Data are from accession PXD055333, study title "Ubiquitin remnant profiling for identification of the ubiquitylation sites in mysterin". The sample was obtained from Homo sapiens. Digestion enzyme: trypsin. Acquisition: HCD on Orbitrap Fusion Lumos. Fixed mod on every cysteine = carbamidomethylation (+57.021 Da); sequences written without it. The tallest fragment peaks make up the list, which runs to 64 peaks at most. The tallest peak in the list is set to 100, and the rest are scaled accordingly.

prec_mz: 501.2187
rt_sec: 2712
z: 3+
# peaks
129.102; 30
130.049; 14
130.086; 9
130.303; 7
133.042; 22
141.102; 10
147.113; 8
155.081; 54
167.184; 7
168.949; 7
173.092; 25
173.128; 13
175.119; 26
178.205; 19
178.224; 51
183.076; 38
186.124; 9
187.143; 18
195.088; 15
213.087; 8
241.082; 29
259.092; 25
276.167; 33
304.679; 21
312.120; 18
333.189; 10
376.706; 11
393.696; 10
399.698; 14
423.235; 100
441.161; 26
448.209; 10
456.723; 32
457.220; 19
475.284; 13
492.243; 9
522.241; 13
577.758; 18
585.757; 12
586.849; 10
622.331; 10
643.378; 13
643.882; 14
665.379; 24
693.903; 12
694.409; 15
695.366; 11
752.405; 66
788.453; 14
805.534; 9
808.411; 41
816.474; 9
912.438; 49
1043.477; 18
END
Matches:
  EAEEMCSK[GG]FTR: 0.99
Formula: C60H96N18O23S2
Theoretical neutral mass: 1500.6337 Da
Matched intensity: 53%
Bonds covered: 7 of 10
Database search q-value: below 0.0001
Matched peaks: 133.04 -> imm C(cam), 173.09 -> a2, 175.12 -> y1, 183.08 -> b2-18, 241.08 -> int. EE-18, 259.09 -> int. EE, 276.17 -> y2, 312.12 -> b3-18, 333.19 -> y4(2+), 376.71 -> y5(2+), 423.24 -> y3, 441.16 -> b4-18, 448.21 -> y6-17(2+), 456.72 -> y6(2+), 522.24 -> y7(2+), 577.76 -> y8-18(2+), 665.38 -> y4, 752.41 -> y5, 912.44 -> y6, 1043.48 -> y7